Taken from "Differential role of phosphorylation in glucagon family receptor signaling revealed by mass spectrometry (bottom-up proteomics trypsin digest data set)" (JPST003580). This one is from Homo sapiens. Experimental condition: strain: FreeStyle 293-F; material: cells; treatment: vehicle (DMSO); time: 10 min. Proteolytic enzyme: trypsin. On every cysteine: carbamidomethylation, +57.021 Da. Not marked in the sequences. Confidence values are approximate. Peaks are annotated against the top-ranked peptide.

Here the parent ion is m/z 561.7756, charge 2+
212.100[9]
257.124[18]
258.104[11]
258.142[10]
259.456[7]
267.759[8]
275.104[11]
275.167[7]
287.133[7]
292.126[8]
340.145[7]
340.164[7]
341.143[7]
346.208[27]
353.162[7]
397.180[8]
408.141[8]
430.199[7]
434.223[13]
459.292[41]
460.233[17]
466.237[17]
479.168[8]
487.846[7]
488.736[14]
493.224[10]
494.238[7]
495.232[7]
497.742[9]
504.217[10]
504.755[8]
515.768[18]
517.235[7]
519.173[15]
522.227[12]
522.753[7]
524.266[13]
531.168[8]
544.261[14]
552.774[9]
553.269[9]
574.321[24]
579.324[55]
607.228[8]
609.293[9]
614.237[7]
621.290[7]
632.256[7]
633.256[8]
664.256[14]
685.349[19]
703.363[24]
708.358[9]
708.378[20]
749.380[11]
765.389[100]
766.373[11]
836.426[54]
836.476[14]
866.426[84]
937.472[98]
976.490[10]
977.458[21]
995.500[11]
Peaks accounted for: y6 = 765.389, y8 = 937.472, y4 = 579.324, y7 = 836.426, y8-H2O++ = 460.233, y3 = 466.237, y9-H2O++ = 524.266, prec-NH3++ = 553.269, y5 = 708.358, prec-H2O++ = 552.774, b5-H2O = 397.180, b3 = 287.133, b4-NH3 = 341.143, b4-H2O = 340.164
First choice: GQTAGELYQR (very high)
PTMs: none
Formula: C47H75N15O17
Monoisotopic mass: 1121.5465 Da
Backbone bonds with an ion: 6 of 9